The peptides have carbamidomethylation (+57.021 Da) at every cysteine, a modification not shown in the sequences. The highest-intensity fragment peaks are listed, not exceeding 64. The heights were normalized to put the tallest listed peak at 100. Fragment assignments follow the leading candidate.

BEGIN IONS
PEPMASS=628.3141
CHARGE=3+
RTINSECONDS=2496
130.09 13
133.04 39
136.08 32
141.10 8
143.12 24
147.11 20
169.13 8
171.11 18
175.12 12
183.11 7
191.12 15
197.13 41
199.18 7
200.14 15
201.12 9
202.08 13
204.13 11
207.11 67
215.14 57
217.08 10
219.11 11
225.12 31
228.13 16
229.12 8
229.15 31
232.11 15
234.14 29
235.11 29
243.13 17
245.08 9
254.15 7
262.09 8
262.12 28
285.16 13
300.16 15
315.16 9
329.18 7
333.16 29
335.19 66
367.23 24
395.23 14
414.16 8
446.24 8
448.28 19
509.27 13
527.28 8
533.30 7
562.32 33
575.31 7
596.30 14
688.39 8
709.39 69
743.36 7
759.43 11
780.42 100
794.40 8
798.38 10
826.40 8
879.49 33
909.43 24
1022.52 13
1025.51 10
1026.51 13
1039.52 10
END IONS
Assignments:
147.11,y1
234.14,y2
335.19,y3
448.28,y4
562.32,y5
709.39,y6
780.42,y7
879.49,y8
1039.52,y9
243.13,b2
300.16,b3
527.28,b5
743.36,b7
130.09,y1-NH3
225.12,b2-H2O
395.23,b4-H2O
509.27,b5-H2O
596.30,b6-H2O
826.40,b8-H2O
215.14,a2
143.12,internal-LG-CO
171.11,internal-LG
191.12,internal-AF-CO
200.14,internal-LN-CO
202.08,internal-NS
217.08,internal-SE
219.11,internal-AF
228.13,internal-LN
262.09,internal-TC
262.12,internal-FN
285.16,internal-GLN
315.16,internal-LNS
329.18,internal-NIT
333.16,internal-AFN
446.24,internal-AFNI
133.04,Imm-C(cam)
Best match: ELGLNSETCVAFNITSK
Confidence: confident
Also possible: none in contention
Mods: only the fixed ones
Calculated monoisotopic mass: 1881.9142 Da
Error: +3.3 ppm
From protein: Phosphoenolpyruvate carboxykinase (ATP) (pckA, C7GDF5)
Protein positions: 175-191
Species: Roseburia intestinalis

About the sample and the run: The sample was obtained from Roseburia intestinalis L1-82. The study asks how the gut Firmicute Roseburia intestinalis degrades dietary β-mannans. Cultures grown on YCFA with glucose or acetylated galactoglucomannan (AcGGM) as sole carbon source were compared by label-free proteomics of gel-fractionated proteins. The sample: strain: L1-82; genome: PRJNA30005; medium: YCFA with 0.5% glucose; time: mid-exponential phase. enzyme=trypsin. Spectra were acquired by HCD fragmentation; the instrument was Q Exactive.